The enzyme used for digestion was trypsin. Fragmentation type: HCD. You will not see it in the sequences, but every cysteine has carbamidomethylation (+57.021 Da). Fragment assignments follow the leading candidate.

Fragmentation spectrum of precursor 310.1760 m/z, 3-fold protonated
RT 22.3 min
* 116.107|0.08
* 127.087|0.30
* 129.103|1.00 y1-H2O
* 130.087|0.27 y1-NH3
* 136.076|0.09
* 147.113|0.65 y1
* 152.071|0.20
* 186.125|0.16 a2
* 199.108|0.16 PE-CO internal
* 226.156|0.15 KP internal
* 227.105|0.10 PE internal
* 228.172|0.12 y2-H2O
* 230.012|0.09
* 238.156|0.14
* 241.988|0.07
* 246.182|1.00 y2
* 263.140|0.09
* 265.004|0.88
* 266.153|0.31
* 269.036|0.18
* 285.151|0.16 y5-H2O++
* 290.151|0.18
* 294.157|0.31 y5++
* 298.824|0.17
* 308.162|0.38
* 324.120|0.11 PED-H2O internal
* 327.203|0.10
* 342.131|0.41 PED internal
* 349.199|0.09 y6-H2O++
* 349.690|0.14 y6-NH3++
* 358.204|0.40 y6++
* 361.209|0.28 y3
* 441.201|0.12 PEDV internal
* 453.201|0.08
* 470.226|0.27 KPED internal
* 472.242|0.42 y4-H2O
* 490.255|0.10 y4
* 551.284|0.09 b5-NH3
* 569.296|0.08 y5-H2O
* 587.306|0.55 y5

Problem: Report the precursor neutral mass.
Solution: The value is 927.506 Da, the product of (m/z − 1.00728) and 3.

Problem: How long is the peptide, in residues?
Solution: It has 8 residues.

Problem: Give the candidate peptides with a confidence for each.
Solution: NVKPEDVK - very high